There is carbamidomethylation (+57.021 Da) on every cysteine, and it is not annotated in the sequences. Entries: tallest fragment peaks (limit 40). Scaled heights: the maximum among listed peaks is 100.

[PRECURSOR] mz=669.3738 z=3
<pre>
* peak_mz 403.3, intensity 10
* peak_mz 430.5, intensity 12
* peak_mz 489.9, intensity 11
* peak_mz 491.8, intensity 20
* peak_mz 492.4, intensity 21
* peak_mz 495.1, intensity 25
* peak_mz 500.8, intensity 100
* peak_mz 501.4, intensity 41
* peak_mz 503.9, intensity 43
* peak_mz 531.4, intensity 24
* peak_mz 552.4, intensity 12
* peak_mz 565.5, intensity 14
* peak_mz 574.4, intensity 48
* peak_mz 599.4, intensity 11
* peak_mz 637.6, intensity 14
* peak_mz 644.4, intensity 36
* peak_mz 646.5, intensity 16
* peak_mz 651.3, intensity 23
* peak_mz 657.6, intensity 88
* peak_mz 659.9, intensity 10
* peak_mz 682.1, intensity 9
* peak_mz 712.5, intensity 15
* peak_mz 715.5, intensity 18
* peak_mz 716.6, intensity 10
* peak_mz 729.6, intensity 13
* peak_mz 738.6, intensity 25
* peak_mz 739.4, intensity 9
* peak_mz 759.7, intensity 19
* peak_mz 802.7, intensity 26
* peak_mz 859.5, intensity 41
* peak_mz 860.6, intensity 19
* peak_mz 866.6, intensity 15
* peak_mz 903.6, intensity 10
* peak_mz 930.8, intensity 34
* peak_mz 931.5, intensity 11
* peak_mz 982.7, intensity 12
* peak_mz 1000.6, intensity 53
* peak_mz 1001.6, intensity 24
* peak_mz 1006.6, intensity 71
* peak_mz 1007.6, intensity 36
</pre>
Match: KQQTLLFFPSTALQQQK (prob. 99%)
Mods: none | Chemical formula: C92H148N24O26 | Error: -0.0 ppm | Backbone bonds with an ion: 10 of 16 | Measured neutral mass: 2005.100 Da
Interpreted peaks:
403.3,y3
430.5,b7^2
495.1,b8-H2O^2
500.8,y9^2
503.9,b8^2
531.4,y4
552.4,b9^2
565.5,y10-H2O^2
574.4,y10^2
599.4,b5
637.6,b11-H2O^2
644.4,y5
646.5,b11^2
682.1,b12^2
712.5,b6
715.5,y6
716.6,y6+i
729.6,b13-H2O^2
738.6,b13^2
802.7,b14^2 or y14-H2O^2
859.5,b7
860.6,b7+i
866.6,b15^2 or y15-H2O^2
903.6,y8
930.8,b16^2
1000.6,y9
1001.6,y9+i
1006.6,b8
1007.6,b8+i

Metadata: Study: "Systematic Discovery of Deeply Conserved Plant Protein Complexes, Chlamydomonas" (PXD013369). The sample material stems from Chlamydomonas reinhardtii. Native lysis (liquid N2 grinding, freeze-thaw, NP40 buffer, sonication) or CelLytic PN nuclear extraction; SEC (BioSep-SEC-s4000) or mixed-bed ion exchange (PolyWAX-PolyWAX-PolyCAT); trypsin digestion (SP3 or in solution); C18 desalting; 75 min topspeed CID LC-MS/MS on Orbitrap Fusion or Fusion Lumos. Conditions of this sample: run type: fraction series; strain: UTEX 2337 (cell wall-less); material: whole cells; extract: nuclear extract (CelLytic PN kit); method: size exclusion fractionation (BioSep-SEC-s4000), Orbitrap Fusion; fraction: 27. Digestion enzyme: trypsin. Fragment m/z values are accurate only to about 0.5.